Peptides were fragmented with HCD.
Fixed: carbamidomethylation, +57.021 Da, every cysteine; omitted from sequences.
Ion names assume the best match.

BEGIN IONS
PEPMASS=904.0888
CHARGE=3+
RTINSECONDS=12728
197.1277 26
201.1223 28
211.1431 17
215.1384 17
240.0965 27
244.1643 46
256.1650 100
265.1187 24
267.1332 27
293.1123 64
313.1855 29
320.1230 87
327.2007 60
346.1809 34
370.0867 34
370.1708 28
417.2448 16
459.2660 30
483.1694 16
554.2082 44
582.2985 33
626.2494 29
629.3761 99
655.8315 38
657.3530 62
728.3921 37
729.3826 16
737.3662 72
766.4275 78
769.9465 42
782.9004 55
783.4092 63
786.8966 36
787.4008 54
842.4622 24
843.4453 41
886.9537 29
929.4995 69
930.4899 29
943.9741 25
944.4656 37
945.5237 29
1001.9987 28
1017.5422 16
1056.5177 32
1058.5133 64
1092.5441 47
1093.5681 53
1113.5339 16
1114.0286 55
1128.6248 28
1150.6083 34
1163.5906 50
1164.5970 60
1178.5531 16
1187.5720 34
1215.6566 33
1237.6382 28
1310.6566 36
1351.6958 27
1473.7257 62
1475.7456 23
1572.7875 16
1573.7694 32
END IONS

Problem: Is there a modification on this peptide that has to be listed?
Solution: None to report.

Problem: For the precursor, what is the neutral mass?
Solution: The m/z less the proton mass (1.00728), all multiplied by 3, is 2709.245 Da.

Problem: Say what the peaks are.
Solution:
- int SL, 201.1223
- int YE-CO, 265.1187
- int YE, 293.1123
- b3-H2O, 320.1230
- y3, 346.1809
- y4, 459.2660
- y10^2, 582.2985
- y6, 629.3761
- y11^2, 655.8315
- y12^2, 737.3662
- y7, 766.4275
- y13^2, 786.8966
- y13^2 isotope, 787.4008
- y14^2, 843.4453
- y15^2, 886.9537
- y8, 929.4995
- y16^2, 943.9741
- y18^2, 1058.5133
- y9, 1092.5441
- y19-H2O^2, 1113.5339
- y19-NH3^2, 1114.0286
- y10, 1163.5906
- y10 isotope, 1164.5970
- y20-NH3^2, 1178.5531
- y11, 1310.6566
- y12, 1473.7257
- y13, 1572.7875

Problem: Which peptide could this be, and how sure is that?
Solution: SSYEQNDNSLVYFAYYHGLLGNR [99%]

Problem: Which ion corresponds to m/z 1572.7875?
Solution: The signal at m/z 1572.7875 corresponds to y13, namely the last 13 residues (VYFAYYHGLLGNR), charge 1+.

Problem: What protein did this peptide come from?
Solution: Lysosomal protective protein (CTSA, P10619), residues 209 to 231.